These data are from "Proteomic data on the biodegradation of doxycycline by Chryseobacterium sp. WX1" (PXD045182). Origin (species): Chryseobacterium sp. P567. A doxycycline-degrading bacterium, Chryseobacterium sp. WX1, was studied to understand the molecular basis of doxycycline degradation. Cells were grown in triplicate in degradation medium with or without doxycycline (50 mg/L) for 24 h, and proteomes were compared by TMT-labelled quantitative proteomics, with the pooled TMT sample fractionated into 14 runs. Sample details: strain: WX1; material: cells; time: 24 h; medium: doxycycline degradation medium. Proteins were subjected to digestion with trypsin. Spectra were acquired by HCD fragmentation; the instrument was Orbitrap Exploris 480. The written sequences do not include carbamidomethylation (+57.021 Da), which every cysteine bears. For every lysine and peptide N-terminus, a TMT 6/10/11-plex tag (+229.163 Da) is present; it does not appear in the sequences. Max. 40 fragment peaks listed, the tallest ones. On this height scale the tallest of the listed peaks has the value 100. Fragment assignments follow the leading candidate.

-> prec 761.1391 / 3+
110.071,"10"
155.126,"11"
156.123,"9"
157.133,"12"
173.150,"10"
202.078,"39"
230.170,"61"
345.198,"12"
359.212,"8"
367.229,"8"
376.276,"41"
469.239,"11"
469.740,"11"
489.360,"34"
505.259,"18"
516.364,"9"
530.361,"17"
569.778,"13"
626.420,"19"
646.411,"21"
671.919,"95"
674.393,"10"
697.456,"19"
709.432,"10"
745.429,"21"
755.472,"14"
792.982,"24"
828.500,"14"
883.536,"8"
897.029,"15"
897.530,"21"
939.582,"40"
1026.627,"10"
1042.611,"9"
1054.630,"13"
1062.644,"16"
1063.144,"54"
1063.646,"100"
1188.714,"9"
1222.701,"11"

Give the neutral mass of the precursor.
Multiplying (m/z − 1.00728) by 3 gives a neutral mass of 2280.395 Da.

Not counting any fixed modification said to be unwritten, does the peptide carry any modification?
No, nothing to report.

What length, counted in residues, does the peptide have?
It has 12 residues.

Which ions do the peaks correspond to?
376.276 is y1, 489.360 is y2, 626.420 is y3, 697.456 is y4, 939.582 is y6, 1222.701 is y9, 646.411 is y11 3+, 345.198 is b1, 530.361 is b3 2+, 671.919 is b6 2+, 792.982 is b8 2+, 828.500 is b9 2+, 897.029 is b10 2+, 755.472 is precursor-NH3 3+, 110.071 is immonium H, 230.170 is cleaved tag, 897.530 is b10 2+ isotope

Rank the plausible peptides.
- DKKPADLEAHLK [0.99]